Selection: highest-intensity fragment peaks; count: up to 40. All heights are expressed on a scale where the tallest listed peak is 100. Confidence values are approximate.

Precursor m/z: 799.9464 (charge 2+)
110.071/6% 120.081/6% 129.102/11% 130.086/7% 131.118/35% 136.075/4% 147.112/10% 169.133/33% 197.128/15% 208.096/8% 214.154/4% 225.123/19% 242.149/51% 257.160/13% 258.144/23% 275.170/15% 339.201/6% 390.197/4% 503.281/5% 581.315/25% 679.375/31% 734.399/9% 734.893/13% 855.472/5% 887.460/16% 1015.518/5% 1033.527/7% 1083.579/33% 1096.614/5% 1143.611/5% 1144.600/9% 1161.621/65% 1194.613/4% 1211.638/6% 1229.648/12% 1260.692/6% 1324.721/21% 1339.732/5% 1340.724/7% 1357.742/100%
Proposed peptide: IQPVPYRLELDQK
Conf.: firm
Also possible: none in contention
Elemental formula: C73H119N19O21 | Calculated monoisotopic mass: 1597.8828 Da | Explained intensity: 79% | Bond coverage: 7 of 12 | Source protein: RCC1-like G exchanging factor-like protein (RCC1L, Q96I51) | Residues: 96-108 | Species: Homo sapiens | Order not fixed by the main ion series: I1-Q2, P5-E9
Peak identities: y1 +K = 147.112, y2 +Q = 275.170, y3 +D = 390.197, y4 +L = 503.281, y9 = 1161.621, y9++ = 581.315, y10 +V = 1260.692, y11 +P = 1357.742, y11++ = 679.375, b2 +IQ = 242.149, b3 +P = 339.201, b9 = 1096.614, b11 +LD = 1324.721, y1-H2O = 129.102, y1-NH3 = 130.086, y2-H2O = 257.160, y2-NH3 = 258.144, y9-H2O = 1143.611, y9-NH3 = 1144.600, y11-H2O = 1339.732, y11-NH3 = 1340.724, y12-H2O++ = 734.399, y12-NH3++ = 734.893, b2-NH3 = 225.123, a2 = 214.154, PV-CO internal = 169.133, PV internal = 197.128, imm. Y = 136.075

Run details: The sample was taken from Homo sapiens. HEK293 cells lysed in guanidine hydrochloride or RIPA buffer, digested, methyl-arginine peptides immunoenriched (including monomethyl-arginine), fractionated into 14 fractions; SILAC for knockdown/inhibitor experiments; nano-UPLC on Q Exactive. The sample: strain: HEK293; material: cells; extract: total proteome; method: SILAC labelling; fraction: 12. The proteins had been digested by trypsin. The fragmentation method was HCD.